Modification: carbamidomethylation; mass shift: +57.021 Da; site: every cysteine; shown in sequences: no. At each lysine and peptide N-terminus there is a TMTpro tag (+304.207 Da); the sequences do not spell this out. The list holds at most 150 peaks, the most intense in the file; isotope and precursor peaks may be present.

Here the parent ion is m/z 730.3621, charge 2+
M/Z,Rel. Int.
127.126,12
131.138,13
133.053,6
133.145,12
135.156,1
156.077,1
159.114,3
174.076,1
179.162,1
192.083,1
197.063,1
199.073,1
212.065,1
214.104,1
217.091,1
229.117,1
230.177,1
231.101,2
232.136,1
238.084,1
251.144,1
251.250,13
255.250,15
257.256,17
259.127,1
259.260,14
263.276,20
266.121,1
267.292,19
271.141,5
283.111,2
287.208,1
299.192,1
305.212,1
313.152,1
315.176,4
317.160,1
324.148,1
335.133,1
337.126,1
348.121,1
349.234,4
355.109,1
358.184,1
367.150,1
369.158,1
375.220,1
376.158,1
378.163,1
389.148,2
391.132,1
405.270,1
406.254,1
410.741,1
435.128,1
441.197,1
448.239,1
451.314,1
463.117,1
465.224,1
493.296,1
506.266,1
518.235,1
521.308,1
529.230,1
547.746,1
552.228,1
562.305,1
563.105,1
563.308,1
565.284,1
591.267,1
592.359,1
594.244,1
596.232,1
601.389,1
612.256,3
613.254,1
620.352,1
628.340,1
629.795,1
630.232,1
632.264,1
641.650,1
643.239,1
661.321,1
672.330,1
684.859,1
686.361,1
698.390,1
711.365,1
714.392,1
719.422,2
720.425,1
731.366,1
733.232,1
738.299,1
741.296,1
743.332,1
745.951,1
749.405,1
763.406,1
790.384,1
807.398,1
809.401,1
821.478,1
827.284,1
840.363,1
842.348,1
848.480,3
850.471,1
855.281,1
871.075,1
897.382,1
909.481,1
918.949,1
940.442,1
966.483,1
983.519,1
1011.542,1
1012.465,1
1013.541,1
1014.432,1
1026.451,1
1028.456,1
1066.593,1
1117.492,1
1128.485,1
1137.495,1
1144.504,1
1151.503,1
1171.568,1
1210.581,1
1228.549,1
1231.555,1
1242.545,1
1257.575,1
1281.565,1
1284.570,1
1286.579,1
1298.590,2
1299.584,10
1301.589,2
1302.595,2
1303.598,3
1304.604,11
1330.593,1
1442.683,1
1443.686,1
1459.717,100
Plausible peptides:
- ESVVEYCNR (prob. 0.90)
Elemental formula: C55[13C]7H99N15[15N]2O21S | Monoisotopic mass: 1458.7098 Da | Precursor mass error: -0.1 ppm | Explained intensity: 41% | Bond coverage: 6 of 8 | Neutral mass: 1458.710 Da | Order not shown by the fragments: S2-V3, N8-R9
Fragment matches:
mz,ion
612.256,y4
741.296,y5
840.363,y6
1026.451,y8
620.352,b3
719.422,b4
848.480,b5
1011.542,b6
1171.568,b7
594.244,y4-H2O
493.296,a2
592.359,a3
1459.717,prec
305.212,whole tag
127.126,reporter ion
131.138,reporter ion
133.145,reporter ion
135.156,reporter ion
613.254,y4 iso1
720.425,b4 iso1

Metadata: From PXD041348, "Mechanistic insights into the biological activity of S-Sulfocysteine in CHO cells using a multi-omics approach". The sample was prepared from Cricetulus griseus. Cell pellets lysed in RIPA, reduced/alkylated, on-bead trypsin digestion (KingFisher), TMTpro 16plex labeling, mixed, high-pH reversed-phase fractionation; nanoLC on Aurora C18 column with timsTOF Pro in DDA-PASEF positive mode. Sample details: run type: fraction series; strain: CHO-K1 GS; material: cells; extract: tryptic peptides, high pH reversed-phase fraction; fraction: fraction 1. Digested with trypsin. Run on timsTOF Pro.